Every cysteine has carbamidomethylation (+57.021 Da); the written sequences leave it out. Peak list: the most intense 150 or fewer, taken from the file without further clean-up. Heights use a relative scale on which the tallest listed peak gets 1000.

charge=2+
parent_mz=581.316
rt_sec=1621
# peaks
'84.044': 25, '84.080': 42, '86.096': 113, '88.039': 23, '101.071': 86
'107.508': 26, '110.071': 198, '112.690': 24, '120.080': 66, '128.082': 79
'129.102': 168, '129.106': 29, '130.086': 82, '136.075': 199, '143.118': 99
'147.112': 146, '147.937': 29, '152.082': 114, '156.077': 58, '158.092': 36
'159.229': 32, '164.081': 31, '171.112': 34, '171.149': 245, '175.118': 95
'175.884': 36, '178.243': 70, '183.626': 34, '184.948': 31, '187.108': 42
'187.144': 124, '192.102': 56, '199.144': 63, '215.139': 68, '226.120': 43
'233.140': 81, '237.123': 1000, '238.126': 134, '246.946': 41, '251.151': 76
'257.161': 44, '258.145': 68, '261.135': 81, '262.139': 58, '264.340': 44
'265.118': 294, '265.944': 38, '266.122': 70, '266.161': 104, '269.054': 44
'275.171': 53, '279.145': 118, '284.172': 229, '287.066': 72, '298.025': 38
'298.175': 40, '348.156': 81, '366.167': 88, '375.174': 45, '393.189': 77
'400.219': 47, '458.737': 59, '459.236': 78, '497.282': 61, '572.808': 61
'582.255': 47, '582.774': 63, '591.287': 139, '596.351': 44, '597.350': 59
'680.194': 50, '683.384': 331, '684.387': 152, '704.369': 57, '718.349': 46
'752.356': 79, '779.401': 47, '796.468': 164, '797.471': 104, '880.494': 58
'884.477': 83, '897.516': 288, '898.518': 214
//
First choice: TYTISVNVHK (very strong)
Mods: none
Share of listed intensity explained: 59%
Bond coverage: 8 of 9
Neutral mass: 1160.617 Da
Annotation:
m/z 84.080: immonium K-NH3
m/z 86.096: immonium L/I
m/z 110.071: immonium H
m/z 129.102: y1-H2O+
m/z 130.086: y1-NH3+
m/z 136.075: immonium Y
m/z 147.112: y1+
m/z 187.108: internal-SV
m/z 187.144: internal-TI-CO
m/z 215.139: internal-TI
m/z 237.123: a2+
m/z 238.126: a2+ 13C
m/z 265.118: b2+
m/z 266.122: b2+ 13C
m/z 266.161: y2-H2O+
m/z 284.172: y2+
m/z 348.156: b3-H2O+
m/z 366.167: b3+
m/z 400.219: internal-SVNV
m/z 497.282: y4+
m/z 572.808: prec-NH3++
m/z 596.351: y5+
m/z 683.384: y6+
m/z 684.387: y6+ 13C
m/z 779.401: b7+
m/z 796.468: y7+
m/z 797.471: y7+ 13C
m/z 880.494: y8-NH3+
m/z 897.516: y8+
m/z 898.518: y8+ 13C

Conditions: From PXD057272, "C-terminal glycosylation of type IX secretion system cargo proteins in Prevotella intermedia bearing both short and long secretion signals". The analysed material came from Prevotella intermedia ATCC 25611 = DSM 20706. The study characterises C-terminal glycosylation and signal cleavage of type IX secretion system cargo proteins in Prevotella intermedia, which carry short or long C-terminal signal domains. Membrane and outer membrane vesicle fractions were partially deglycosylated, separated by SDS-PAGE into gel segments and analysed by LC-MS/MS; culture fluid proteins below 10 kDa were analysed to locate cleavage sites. Experimental condition: strain: ATCC 25611; medium: brain-heart infusion and tryptic soy broth with hemin, vitamin K and cysteine; time: 24 h growth. Protease for the digest: trypsin. MS/MS acquired on Orbitrap Fusion Lumos.